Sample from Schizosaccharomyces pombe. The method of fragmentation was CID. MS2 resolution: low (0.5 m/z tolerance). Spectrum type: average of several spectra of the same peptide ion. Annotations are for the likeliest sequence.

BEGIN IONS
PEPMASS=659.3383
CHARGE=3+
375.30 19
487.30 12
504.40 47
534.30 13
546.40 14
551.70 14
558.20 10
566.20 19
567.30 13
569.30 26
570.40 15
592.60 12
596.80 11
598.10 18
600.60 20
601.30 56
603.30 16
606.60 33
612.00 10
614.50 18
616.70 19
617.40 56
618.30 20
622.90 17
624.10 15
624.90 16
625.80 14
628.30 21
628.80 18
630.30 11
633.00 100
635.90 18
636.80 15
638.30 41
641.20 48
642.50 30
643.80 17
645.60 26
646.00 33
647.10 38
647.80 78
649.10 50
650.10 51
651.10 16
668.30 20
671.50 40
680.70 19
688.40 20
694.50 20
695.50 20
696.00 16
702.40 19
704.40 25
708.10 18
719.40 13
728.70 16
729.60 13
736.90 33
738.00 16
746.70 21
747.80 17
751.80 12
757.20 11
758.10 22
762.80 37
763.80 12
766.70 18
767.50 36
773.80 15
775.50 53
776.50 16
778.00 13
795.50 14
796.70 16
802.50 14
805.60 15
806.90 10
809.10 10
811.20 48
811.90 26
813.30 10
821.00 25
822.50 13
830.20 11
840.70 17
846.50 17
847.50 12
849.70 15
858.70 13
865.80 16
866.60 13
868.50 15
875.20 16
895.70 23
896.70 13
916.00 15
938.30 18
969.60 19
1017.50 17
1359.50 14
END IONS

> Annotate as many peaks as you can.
[(375.30, "y3"), (504.40, "y4"), (566.20, "b10++"), (569.30, "b5"), (601.30, "b11++"), (617.40, "y5"), (618.30, "y5 iso1"), (671.50, "b13-H2O++ or y6-NH3"), (680.70, "b13++"), (688.40, "y6"), (704.40, "y13++"), (736.90, "b14++"), (775.50, "y7"), (776.50, "y7 iso1"), (846.50, "y8"), (847.50, "y8 iso1"), (858.70, "b16++"), (875.20, "y16++"), (1017.50, "b9")]

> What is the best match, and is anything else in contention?
INLDIVDSM(ox)IASAIENNK
Conf.: 99%